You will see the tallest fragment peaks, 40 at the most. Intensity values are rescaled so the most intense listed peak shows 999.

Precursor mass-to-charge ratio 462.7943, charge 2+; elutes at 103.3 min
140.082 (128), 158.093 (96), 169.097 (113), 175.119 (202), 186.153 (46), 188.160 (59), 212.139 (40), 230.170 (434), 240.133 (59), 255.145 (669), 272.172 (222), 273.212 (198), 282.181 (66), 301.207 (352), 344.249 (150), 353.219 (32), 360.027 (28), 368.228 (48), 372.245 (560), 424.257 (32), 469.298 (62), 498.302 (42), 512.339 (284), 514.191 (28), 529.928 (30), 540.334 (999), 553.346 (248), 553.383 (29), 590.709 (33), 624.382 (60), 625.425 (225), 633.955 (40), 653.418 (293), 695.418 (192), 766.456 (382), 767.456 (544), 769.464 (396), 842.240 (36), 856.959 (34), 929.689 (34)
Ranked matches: {"[+229.1629]-AAPALPR": "99%"}
Modified residues: a TMT 6/10/11-plex tag on the N-terminus | Molecular formula: C39[13C]4H74N11[15N]O10 | Monoisotopic mass: 923.5755 Da | Precursor mass error: -1.6 ppm | Matched intensity: 71% | Bond coverage: 6 of 6 | Source protein: Latent-transforming growth factor beta-binding protein 2 (LTBP2, Q14767) | Residues: 138-144
Assigned peaks: 158.09 -> y(1)-17; 169.10 -> internal-AP; 175.12 -> y(1); 230.17 -> tag ion; 240.13 -> internal-APA; 255.15 -> y(2)-17; 272.17 -> y(2); 273.21 -> a(1); 282.18 -> internal-PAL; 301.21 -> b(1); 344.25 -> a(2); 353.22 -> internal-APAL; 368.23 -> y(3)-17; 372.25 -> b(2); 469.30 -> b(3); 512.34 -> a(4); 540.33 -> b(4); 553.35 -> y(5); 624.38 -> y(6); 625.43 -> a(5); 653.42 -> b(5)

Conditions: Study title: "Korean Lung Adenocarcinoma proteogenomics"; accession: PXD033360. Derived from Homo sapiens. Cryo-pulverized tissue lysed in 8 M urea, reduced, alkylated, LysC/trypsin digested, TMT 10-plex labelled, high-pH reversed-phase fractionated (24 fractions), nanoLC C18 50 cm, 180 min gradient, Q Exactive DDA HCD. The sample: material: lung tissue; clinical group: never-smoker lung adenocarcinoma without EGFR or ALK alteration; extract: tryptic peptides, high-pH reversed-phase fraction, global proteome; fraction: 18. Proteolysis: trypsin. Note that the data were acquired on Q Exactive with HCD fragmentation.